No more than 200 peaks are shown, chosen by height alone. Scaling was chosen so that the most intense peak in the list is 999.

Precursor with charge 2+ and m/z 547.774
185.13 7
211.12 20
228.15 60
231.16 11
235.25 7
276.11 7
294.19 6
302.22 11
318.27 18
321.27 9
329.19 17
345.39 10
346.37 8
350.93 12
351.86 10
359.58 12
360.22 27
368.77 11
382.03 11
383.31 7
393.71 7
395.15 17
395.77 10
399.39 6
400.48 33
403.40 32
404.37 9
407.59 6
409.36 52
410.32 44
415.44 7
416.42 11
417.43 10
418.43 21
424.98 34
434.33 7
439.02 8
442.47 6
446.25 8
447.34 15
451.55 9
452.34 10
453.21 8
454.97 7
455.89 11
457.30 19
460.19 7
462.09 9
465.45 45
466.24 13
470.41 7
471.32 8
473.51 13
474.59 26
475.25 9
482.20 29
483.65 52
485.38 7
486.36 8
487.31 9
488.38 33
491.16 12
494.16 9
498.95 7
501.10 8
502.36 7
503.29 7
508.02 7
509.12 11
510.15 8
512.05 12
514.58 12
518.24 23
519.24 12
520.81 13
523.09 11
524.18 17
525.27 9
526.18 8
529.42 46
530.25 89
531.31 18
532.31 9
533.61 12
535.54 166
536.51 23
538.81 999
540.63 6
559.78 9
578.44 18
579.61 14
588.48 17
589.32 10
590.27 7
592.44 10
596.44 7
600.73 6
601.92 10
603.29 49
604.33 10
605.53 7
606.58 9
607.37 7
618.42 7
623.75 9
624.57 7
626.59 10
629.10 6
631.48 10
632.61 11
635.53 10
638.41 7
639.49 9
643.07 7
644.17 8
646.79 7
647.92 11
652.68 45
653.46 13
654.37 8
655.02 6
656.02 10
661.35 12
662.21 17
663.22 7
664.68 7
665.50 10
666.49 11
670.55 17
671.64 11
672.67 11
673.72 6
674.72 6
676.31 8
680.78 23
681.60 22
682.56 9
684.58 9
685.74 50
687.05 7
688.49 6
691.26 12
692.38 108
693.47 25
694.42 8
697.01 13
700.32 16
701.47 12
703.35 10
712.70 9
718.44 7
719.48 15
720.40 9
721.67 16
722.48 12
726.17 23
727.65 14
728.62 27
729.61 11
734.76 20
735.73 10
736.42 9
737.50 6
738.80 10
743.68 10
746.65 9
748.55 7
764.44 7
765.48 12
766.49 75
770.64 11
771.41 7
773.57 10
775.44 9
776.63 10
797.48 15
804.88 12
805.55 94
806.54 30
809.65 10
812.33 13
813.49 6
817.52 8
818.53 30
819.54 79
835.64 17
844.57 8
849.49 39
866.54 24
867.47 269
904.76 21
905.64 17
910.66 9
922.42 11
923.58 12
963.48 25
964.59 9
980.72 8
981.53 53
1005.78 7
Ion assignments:
- 228.15: b(2)
- 488.38: y(3)
- 538.81: precursor-18^2+
- 603.29: y(4)
- 604.33: y(4) M+1
- 766.49: y(5)
- 849.49: y(6)-18
- 867.47: y(6)
- 963.48: y(7)-18
- 964.59: y(7)-18 M+1
- 981.53: y(7)
Proposed sequence: INTYDWFK(+8.01) (0.99)
Formula: C47[13C]6H71N9[15N]2O14 | Backbone bonds with an ion: 5 of 7 | Protein match: Pyruvate ferredoxin oxidoreductase, beta subunit (porB, A0A0H3KCH0) | Position in protein: 205-212 | Precursor neutral mass: 1093.533 Da

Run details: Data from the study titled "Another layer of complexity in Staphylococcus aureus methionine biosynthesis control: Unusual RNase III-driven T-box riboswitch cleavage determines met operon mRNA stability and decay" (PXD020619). The sample originates from Staphylococcus aureus subsp. aureus str. Newman. Protein cleavage by trypsin. Fragment ions were generated by CID. Fragment tolerance: 0.5 m/z.